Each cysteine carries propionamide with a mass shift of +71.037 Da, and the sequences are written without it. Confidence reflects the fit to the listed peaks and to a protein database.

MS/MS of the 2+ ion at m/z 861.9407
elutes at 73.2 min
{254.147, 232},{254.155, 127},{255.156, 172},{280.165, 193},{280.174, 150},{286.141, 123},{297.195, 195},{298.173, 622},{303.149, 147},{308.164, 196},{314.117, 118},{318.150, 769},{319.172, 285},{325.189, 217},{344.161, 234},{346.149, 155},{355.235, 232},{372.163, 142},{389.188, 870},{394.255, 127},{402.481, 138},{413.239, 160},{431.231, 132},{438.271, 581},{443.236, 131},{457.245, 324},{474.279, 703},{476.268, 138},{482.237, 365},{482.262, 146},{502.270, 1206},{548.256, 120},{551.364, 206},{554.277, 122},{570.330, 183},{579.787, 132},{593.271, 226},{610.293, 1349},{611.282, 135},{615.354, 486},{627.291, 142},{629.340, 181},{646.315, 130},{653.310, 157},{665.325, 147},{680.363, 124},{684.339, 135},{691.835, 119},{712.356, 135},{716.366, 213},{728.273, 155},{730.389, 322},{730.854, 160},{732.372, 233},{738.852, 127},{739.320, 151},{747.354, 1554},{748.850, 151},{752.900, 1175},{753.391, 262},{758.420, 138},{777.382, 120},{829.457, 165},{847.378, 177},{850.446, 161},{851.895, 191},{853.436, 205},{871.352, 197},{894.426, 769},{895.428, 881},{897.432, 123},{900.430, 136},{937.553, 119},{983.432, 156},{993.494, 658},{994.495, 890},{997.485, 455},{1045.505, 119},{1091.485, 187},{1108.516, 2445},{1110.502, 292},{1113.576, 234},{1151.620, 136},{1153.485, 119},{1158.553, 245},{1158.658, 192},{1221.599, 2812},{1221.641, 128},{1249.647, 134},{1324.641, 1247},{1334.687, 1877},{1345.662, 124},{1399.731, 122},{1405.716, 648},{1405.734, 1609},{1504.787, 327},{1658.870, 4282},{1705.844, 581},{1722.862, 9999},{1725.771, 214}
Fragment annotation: 318.150 [b3] | 319.172 [y3] | 325.189 [b4-64] | 389.188 [b4] | 413.239 [int ALID] | 431.231 [int M(ox)VAL] | 438.271 [b5-64] | 482.237 [y4] | 502.270 [b5] | 593.271 [y5-17] | 610.293 [y5] | 615.354 [b6] | 730.389 [b7] | 747.354 [y6] | 752.900 [y13(2+)] | 829.457 [b8] | 853.436 [precursor-17(2+)] | 894.426 [y7] | 993.494 [y8] | 1091.485 [y9-17] | 1108.516 [y9] | 1113.576 [b10] | 1221.599 [y10] | 1334.687 [y11] | 1405.716 [y12] | 1504.787 [y13] | 1722.862 [precursor]
Potential peptides:
  AM(ox)VALIDVFHQYSGR 0.99
Formula: C77H119N21O22S
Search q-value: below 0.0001
Protein: Protein S100-B (S100B, P04271)
Location: 7-21

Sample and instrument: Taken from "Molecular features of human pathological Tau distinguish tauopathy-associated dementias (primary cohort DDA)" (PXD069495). Derived from Homo sapiens. Sample conditions: material: cerebral cortex; clinical group: Alzheimer disease; extract: sarkosyl-insoluble fraction. Protease: trypsin. The spectra were recorded on timsTOF Pro.